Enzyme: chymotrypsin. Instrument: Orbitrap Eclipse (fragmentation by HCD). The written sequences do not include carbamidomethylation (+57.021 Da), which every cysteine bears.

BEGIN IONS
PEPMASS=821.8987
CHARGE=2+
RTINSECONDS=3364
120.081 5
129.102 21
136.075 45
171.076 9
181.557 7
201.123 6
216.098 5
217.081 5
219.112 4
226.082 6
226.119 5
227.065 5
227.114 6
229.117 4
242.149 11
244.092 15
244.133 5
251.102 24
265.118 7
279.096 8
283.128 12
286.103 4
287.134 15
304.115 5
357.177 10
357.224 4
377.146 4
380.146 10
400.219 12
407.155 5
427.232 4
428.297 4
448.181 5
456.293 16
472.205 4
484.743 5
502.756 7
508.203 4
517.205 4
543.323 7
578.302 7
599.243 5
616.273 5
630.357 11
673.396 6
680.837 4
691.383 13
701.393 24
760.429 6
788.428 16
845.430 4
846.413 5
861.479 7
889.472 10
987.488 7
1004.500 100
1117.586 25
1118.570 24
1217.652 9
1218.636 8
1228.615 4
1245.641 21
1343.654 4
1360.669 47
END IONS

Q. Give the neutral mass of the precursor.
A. The m/z less the proton mass (1.00728), all multiplied by 2, is 1641.783 Da.

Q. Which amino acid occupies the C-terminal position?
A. Threonine (T).

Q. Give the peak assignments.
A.
  283.128 y2
  357.224 b3
  456.293 b4
  543.323 b5
  630.357 b6
  701.393 b7
  788.428 b8
  889.472 b9
  1004.500 b10
  502.756 b10^2
  1117.586 b11
  1245.641 b12
  1360.669 b13
  680.837 b13^2
  265.118 y2-H2O
  380.146 y3-H2O
  508.203 y4-H2O
  227.114 b2-NH3
  1228.615 b12-NH3
  1343.654 b13-NH3
  428.297 a4
  673.396 a7
  760.429 a8
  861.479 a9
  1217.652 a12
  201.123 internal DL-CO
  216.098 internal QD-CO
  217.081 internal TD
  229.117 internal DL
  242.149 internal LQ
  244.092 internal QD
  251.102 internal DY-CO
  279.096 internal DY
  286.103 internal STD-H2O
  304.115 internal STD
  357.177 internal DLQ
  407.155 internal QDY
  472.205 internal DLQD
  136.075 Imm-Y

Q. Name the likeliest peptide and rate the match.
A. SRIVSSASTDLQDYT, 99%

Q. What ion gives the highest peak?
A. The ion b10 gives the peak at m/z 1004.500; it corresponds to the first 10 residues (SRIVSSASTD), charge 1+.

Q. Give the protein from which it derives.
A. AP-2 complex subunit alpha-1 (AP2A1, O95782), residues 234 to 248.

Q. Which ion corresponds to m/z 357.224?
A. That's b3 at m/z 357.224, in other words the first 3 residues (SRI), charge 1+.